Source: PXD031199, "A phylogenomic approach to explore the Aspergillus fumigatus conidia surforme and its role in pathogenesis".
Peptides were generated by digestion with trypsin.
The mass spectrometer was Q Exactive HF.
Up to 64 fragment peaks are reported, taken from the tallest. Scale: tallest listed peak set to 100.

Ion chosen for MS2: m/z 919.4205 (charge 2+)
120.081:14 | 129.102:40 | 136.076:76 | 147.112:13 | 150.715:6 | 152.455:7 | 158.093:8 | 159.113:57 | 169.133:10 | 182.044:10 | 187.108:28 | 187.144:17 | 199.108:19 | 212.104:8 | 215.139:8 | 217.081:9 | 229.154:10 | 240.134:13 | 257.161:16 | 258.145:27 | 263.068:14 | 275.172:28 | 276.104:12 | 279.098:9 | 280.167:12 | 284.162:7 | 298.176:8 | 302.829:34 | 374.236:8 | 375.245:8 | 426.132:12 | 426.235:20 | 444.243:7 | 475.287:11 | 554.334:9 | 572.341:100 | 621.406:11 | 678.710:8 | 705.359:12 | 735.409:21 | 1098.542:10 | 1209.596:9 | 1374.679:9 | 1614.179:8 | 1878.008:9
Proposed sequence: SVYDM[Oxidation]QSEFYPTVQK
Probability: 0.99
Modified residues: oxidation on M5
Elemental formula: C82H120N18O28S
Mass error: +1.3 ppm
Matched intensity: 74%
Bond coverage: 8 of 14
From protein: Glutaminase GtaA (ALT_2056, A0AAN6BLF8)
Position in protein: 592-606
Neutral mass: 1836.826 Da
Assignments: 120.081 imm. F, 129.102 y1-H2O, 136.076 imm. Y, 147.112 y1, 159.113 a2, 187.108 b2, 199.108 PT internal, 217.081 SE internal, 257.161 y2-H2O, 258.145 y2-NH3, 263.068 DM[Oxidation] internal, 275.172 y2, 276.104 M[Oxidation]Q internal, 279.098 YD internal, 280.167 PTV-H2O internal, 298.176 PTV internal, 374.236 y3, 426.132 YDM[Oxidation] internal, 426.235 PTVQ internal, 475.287 y4, 554.334 y5-H2O, 572.341 y5, 735.409 y6, 1098.542 y9, 1209.596 y10-NH3